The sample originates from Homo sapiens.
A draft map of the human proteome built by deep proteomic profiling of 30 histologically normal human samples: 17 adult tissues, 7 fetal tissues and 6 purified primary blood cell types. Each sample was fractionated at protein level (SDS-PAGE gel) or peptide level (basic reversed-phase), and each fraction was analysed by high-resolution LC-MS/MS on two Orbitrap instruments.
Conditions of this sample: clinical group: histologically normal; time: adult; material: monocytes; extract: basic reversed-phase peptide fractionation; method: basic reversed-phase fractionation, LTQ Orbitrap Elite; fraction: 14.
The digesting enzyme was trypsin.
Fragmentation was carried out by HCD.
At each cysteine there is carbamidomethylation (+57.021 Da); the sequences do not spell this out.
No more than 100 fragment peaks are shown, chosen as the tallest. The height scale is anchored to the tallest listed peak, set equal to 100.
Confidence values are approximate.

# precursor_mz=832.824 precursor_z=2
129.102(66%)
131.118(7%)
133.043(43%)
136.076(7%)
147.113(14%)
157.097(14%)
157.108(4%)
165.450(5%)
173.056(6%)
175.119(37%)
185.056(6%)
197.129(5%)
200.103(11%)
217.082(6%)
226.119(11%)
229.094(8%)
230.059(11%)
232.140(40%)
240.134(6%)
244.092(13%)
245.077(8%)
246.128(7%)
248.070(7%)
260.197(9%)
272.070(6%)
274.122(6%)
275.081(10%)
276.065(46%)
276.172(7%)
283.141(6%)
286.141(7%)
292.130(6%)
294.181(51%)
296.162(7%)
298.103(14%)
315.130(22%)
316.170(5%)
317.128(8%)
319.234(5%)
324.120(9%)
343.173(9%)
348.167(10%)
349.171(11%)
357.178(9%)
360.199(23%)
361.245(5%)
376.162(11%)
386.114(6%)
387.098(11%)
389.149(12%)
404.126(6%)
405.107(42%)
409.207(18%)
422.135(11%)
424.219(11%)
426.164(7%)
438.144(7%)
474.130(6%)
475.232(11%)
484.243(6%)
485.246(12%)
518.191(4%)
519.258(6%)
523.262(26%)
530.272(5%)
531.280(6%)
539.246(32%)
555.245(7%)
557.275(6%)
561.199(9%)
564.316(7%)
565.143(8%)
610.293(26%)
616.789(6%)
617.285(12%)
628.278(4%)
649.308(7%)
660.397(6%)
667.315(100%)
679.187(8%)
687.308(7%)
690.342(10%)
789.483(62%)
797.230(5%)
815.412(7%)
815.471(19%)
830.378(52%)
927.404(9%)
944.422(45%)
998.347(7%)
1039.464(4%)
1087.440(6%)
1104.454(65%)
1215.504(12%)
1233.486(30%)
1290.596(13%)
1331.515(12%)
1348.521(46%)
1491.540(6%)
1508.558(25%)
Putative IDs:
1. [+43.0058]-ICDECNYGSYQGR 99%
Elemental formula: C66H97N21O26S2
Calculated monoisotopic mass: 1663.6355 Da
Share of listed intensity explained: 54%
Backbone bonds with an ion: 12 of 12
Protein match: PHD finger-like domain-containing protein 5A (PHF5A, Q7RTV0)
Neutral mass: 1663.633 Da
Order taken from the database: none
Fragment matches: 667.315 = y6, 129.102 = a1, 1104.454 = y9, 830.378 = y7, 1348.521 = y11, 276.065 = internal-CD, 944.422 = y8, 133.043 = immonium C(cam), 405.107 = internal-CDE, 232.140 = y2, 175.119 = y1, 1233.486 = y10, 610.293 = y5, 523.262 = y4, 1508.558 = y12, 360.199 = y3, 157.097 = b1, 387.098 = internal-CDE-H2O, 275.081 = internal-CN, 343.173 = y3-NH3, 561.199 = b4, 317.128 = b2, 245.077 = internal-DE, 649.308 = y6-H2O, 136.076 = immonium Y, 248.070 = internal-CD-CO, 438.144 = internal-CNY, 292.130 = internal-YQ, 386.114 = internal-ECN-H2O, 217.082 = internal-DE-CO, 404.126 = internal-ECN, 157.108 = y1-H2O